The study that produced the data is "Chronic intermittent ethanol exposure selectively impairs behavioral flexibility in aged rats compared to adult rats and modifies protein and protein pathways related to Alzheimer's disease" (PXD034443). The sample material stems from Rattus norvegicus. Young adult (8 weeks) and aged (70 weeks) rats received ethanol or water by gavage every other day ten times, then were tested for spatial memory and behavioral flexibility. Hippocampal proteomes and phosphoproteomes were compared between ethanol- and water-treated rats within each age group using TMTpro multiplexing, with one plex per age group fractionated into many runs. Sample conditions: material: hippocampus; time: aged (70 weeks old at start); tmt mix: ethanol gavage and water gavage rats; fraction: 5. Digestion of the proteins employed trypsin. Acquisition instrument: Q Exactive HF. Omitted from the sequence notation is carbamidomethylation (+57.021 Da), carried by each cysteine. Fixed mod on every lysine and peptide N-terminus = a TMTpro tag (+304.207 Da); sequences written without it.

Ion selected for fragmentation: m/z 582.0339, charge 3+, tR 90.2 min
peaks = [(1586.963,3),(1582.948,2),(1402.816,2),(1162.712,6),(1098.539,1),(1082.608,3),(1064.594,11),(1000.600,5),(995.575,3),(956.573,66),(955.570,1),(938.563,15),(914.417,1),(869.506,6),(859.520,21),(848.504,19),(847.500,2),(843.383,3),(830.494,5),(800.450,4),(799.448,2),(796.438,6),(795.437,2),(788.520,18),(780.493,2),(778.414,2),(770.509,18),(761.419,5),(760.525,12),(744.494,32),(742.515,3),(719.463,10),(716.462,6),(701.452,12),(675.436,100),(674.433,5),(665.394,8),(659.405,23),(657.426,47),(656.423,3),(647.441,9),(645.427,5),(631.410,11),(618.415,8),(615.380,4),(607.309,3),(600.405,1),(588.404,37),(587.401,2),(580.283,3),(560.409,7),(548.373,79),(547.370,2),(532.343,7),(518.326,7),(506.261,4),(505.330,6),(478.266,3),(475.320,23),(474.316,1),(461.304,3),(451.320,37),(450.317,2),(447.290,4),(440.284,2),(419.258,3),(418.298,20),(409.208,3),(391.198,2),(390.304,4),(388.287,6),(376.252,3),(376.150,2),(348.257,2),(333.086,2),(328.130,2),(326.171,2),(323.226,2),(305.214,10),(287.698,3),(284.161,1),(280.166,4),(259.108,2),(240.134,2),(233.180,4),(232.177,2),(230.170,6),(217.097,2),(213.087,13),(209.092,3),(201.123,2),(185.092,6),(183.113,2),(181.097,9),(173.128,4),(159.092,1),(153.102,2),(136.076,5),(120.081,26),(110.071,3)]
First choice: LGLSIPDLT(-h2o)PK (high)
Modifications: dehydration on T9
Molecular formula: C69[13C]14H140N14[15N]4O21
Theoretical neutral mass: 1743.0792 Da
Precursor mass error: +0.4 ppm
Intensity explained: 66%
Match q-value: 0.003
Taxon: Rattus norvegicus
Observed mass: 1743.080 Da
Order not shown by the fragments: none
Peak labels:
| m/z | ion |
|---|---|
| 451.32 | y1 |
| 548.37 | y2 |
| 631.41 | y3 |
| 744.49 | y4 |
| 859.52 | y5 |
| 956.57 | y6 |
| 418.30 | b1 |
| 475.32 | b2 |
| 588.40 | b3 |
| 675.44 | b4 |
| 788.52 | b5 |
| 1000.60 | b7 |
| 938.56 | y6-H2O |
| 657.43 | b4-H2O |
| 770.51 | b5-H2O |
| 390.30 | a1 |
| 560.41 | a3 |
| 647.44 | a4 |
| 760.53 | a5 |
| 153.10 | internal T(-h2o)P-CO |
| 173.13 | internal LS-CO |
| 181.10 | internal T(-h2o)P |
| 183.11 | internal LS-H2O |
| 185.09 | internal PD-CO |
| 201.12 | internal LS |
| 213.09 | internal PD |
| 326.17 | internal IPD |
| 409.21 | internal PDLT(-h2o) |
| 506.26 | internal PDLT(-h2o)P |
| 305.21 | whole tag |